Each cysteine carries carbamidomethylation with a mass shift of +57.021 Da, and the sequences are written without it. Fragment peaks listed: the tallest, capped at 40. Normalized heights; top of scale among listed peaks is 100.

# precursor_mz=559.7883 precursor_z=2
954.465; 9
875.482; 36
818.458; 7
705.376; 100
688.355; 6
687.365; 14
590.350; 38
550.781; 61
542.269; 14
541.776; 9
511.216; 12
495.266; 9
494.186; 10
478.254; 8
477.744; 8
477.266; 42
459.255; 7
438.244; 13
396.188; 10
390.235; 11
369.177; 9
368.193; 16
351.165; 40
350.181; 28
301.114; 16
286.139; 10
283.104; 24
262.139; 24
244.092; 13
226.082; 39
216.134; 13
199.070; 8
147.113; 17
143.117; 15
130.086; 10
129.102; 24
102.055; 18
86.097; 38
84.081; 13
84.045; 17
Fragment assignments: 84.045 is E-H2O immonium, 84.081 is K-NH3 immonium, 86.097 is L/I immonium, 102.055 is a1, 129.102 is y1-H2O, 130.086 is y1-NH3, 147.113 is y1, 216.134 is internal SK, 226.082 is b2-H2O, 244.092 is b2, 262.139 is y2, 283.104 is b3-H2O, 286.139 is internal GID, 301.114 is b3, 390.235 is y3, 396.188 is b4-H2O, 438.244 is y8++, 459.255 is y4-H2O, 477.266 is y4, 495.266 is y9++, 511.216 is b5-H2O, 550.781 is precursor-H2O++, 590.350 is y5, 687.365 is y6-H2O, 688.355 is y6-NH3, 705.376 is y6, 818.458 is y7, 875.482 is y8
Peptide call: ENGIDLSKDK (0.99)
PTMs: none
Calculated mass: 1117.5615 Da
Explained intensity: 79%
Backbone bonds with an ion: 9 of 9
Source protein: Chaperone protein DnaK (dnaK, A0ABN3ZBE7)
Protein's organism: Bacillus atrophaeus
Observed mass: 1117.562 Da
Residues the ladder does not order: none

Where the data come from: Organism(s): Bacillus atrophaeus ATCC 9372. The sample: strain: ATCC 9372; material: spores; extract: SDS-PAGE single band, trypsin digest. Protease used: trypsin. Measurements were performed with Q Exactive HF as the instrument.